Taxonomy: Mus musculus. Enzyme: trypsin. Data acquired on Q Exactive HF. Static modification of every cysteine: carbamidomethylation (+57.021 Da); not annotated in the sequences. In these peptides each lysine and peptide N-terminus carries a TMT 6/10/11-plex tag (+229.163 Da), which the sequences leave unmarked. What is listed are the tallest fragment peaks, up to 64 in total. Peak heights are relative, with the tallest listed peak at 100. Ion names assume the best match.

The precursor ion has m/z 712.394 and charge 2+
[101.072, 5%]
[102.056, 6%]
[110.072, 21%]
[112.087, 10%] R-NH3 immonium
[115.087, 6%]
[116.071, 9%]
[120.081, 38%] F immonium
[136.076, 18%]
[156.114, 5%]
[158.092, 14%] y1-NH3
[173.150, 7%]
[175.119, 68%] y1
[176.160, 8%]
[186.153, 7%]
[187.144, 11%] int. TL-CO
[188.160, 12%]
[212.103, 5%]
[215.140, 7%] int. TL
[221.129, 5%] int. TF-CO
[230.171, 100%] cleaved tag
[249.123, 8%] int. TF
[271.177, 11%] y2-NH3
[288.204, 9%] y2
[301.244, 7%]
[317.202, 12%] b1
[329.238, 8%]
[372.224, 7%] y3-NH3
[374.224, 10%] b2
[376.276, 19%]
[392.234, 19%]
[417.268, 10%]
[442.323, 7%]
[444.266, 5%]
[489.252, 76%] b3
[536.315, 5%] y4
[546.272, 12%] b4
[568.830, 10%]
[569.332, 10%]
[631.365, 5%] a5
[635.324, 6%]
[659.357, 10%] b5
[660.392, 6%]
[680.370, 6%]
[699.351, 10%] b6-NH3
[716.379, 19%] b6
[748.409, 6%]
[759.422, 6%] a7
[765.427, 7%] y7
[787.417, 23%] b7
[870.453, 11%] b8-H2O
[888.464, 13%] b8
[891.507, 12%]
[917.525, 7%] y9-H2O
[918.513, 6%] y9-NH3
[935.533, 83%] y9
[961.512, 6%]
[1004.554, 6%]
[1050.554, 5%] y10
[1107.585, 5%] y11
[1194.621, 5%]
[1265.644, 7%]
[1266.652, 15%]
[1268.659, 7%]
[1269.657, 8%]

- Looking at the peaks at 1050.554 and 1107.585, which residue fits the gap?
  The difference is 57.031, which corresponds to glycine (G), residue mass 57.021.

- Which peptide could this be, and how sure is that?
  SGN(deam)GLGATFTLR, probability 99%